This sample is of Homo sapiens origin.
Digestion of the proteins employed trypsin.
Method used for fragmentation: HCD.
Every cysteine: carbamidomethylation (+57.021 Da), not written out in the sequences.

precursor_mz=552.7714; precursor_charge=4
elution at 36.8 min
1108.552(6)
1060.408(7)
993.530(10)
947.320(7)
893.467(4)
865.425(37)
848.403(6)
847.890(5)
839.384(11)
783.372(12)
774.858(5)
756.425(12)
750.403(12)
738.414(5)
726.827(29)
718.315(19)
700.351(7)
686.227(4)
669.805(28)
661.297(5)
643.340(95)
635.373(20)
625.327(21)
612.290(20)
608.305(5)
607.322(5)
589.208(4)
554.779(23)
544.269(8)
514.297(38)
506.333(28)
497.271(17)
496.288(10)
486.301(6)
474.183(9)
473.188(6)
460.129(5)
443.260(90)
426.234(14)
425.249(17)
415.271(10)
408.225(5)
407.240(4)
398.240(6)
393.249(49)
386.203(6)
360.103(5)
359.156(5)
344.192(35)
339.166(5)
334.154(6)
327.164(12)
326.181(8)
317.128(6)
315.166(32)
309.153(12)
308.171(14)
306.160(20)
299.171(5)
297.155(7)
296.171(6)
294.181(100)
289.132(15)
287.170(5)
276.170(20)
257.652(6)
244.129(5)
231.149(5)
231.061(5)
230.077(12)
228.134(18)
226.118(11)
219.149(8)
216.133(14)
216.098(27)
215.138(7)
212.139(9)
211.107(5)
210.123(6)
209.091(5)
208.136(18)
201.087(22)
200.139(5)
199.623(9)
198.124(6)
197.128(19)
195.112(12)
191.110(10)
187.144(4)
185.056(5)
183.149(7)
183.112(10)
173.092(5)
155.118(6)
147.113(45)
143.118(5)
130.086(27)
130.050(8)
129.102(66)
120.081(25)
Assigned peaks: y1 147.113 | y2 294.181 | y3 393.249 | y3(2+) 197.128 | y4 506.333 | y5 635.373 | y6 750.403 | y7 865.425 | y8 993.530 | y8(2+) 497.271 | y9 1108.552 | y9(2+) 554.779 | y10(2+) 612.290 | y11(2+) 669.805 | y12(2+) 726.827 | y13(2+) 783.372 | y14(2+) 847.890 | b2 216.133 | b3 344.192 | b4 443.260 | b5 514.297 | b5(2+) 257.652 | b6 643.340 | b7 756.425 | y1-18 129.102 | y1-17 130.086 | y2-18 276.170 | y7-17 848.403 | y11-17(2+) 661.297 | y12-17(2+) 718.315 | y13-17(2+) 774.858 | y14-17(2+) 839.384 | b2-18 198.124 | b3-18 326.181 | b3-17 327.164 | b4-18 425.249 | b4-17 426.234 | b5-18 496.288 | b6-18 625.327 | b7-18 738.414 | a5 486.301 | AE-28 internal 173.092 | QV-28 internal 200.139 | AE internal 201.087 | SQ internal 216.098 | QV internal 228.134 | ND internal 230.077 | DD internal 231.061 | DK internal 244.129 | SQV-18 internal 297.155 | QVA internal 299.171 | SQV internal 315.166 | DDK internal 359.156 | DDE internal 360.103 | SQVA internal 386.203 | NDDD internal 460.129 | DDEI internal 473.188 | DDDK internal 474.183 | imm F 120.081
Ranked matches:
* KSQVAELNDDDKDDEIVFK: confident, 99%
Calculated mass: 2207.0594 Da | From protein: MKI67 FHA domain-interacting nucleolar phosphoprotein (NIFK, Q9BYG3) | Taxon: Homo sapiens | Neutral mass: 2207.056 Da | Order not shown by the fragments: K1-S2